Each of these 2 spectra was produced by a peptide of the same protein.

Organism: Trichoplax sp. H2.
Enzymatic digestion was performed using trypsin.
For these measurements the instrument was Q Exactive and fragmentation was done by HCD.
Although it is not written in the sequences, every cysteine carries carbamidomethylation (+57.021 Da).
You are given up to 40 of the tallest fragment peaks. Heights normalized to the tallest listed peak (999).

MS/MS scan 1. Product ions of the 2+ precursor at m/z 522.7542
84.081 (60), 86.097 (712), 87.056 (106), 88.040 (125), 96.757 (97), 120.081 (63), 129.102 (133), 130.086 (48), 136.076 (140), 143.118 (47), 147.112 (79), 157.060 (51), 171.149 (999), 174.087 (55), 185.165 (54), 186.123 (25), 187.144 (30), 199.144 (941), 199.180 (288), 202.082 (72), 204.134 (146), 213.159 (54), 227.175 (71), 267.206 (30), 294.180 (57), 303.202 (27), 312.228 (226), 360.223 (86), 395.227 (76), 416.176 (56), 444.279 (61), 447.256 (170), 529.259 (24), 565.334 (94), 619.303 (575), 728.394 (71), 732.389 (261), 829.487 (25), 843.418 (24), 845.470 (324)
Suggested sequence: NSDYGLTFK - very high, 99%
Annotation:
84.081  immonium K-17
86.097  immonium L/I
87.056  a1
88.040  immonium D
120.081  immonium F
129.102  y1-18
130.086  y1-17
136.076  immonium Y
147.112  y1
174.087  a2
202.082  b2
294.180  y2
395.227  y3
565.334  y5
728.394  y6
843.418  y7
Probable co-eluting peptide: VVLIGDSGVGK (2+), giving b2 199.144, y2 204.134, y3 303.202, b3 312.228, y4 360.223, y5 447.256, y7 619.303, y8 732.389, y9 845.470

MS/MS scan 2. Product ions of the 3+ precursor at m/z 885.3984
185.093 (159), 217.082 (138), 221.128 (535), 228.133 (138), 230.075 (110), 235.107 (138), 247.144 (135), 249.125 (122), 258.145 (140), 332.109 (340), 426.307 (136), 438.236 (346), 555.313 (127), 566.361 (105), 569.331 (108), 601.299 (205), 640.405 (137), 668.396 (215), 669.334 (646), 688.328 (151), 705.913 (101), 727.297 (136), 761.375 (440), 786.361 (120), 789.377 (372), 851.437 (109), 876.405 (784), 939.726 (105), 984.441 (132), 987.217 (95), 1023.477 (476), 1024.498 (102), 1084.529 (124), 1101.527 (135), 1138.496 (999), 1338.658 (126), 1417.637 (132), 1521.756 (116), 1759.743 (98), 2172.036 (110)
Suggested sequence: TDDFVLHSSVSDNVDFSTSYYQK - very high, 99%
Annotation:
217.082  b2
230.075  internal DN
235.107  internal FS
247.144  internal FV
258.145  y2-17
332.109  b3
438.236  y3
601.299  y4
688.328  y5
789.377  y6
876.405  y7
984.441  b9-18
1023.477  y8
1101.527  b10
1138.496  y9
1417.637  b13

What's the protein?
Voltage-dependent anion-selective channel protein 2 (TRIADDRAFT_38158, B3S657, Trichoplax adhaerens).

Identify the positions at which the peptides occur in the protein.
NSDYGLTFK (62-70), TDDFVLHSSVSDNVDFSTSYYQK (173-195).

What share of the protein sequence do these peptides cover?
11%, that is 32 of 281 residues.